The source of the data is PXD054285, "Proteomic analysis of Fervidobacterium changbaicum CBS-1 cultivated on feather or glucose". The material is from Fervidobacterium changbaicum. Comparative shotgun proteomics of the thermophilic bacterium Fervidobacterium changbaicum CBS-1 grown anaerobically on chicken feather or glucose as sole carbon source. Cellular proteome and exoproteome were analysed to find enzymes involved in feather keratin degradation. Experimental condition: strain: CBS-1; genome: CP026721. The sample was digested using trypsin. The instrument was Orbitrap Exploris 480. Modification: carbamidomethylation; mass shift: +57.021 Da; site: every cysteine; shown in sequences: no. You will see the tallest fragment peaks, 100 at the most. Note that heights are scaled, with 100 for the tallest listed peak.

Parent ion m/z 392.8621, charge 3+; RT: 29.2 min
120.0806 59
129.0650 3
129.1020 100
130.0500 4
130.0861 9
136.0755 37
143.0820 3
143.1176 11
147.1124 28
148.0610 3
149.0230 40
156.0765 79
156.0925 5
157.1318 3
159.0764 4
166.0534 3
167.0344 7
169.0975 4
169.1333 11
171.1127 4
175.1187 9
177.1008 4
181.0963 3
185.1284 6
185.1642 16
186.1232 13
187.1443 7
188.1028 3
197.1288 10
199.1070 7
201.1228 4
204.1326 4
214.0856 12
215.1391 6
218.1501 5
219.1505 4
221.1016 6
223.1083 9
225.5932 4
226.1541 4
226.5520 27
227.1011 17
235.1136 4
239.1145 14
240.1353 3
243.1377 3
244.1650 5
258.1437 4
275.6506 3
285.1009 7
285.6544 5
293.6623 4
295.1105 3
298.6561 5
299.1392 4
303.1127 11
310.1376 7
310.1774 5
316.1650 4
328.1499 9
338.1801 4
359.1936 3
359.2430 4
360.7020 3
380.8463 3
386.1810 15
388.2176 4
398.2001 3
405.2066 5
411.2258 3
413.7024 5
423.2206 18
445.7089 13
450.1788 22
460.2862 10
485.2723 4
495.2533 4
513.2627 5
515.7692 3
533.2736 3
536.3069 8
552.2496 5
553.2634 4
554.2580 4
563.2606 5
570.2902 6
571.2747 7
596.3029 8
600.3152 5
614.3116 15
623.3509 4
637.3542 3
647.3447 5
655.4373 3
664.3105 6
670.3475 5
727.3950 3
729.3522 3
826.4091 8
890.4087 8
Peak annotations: [(156.0765, "y(1)"), (120.0806, "imm. F"), (450.1788, "y(3)"), (614.3116, "b(6)"), (386.1810, "y(3)-CH4SO"), (239.1145, "y(2)-CH4SO"), (445.7089, "y(7)²⁺"), (303.1127, "y(2)"), (328.1499, "int PET"), (890.4087, "y(7)"), (596.3029, "b(6)-H2O"), (826.4091, "y(7)-CH4SO"), (285.1009, "y(2)-H2O"), (310.1376, "int PET-H2O"), (664.3105, "y(5)"), (513.2627, "b(5)"), (563.2606, "y(4)"), (298.6561, "b(6)-H2O²⁺"), (600.3152, "y(5)-CH4SO"), (159.0764, "b(2)"), (485.2723, "a(5)"), (495.2533, "b(5)-H2O"), (225.5932, "y(3)²⁺"), (729.3522, "y(6)-CH4SO"), (727.3950, "b(7)")]
Shortlist: {"TGKPETIFM(ox)H": "secure, 99%"}
Mods: oxidation on M9; Formula: C52H81N13O16S; Calculated mass: 1175.5645 Da; Bond coverage: 7 of 9; Protein's organism: Fervidobacterium changbaicum; Observed mass: 1175.564 Da; Order taken from the database: T1-G2, P4-E5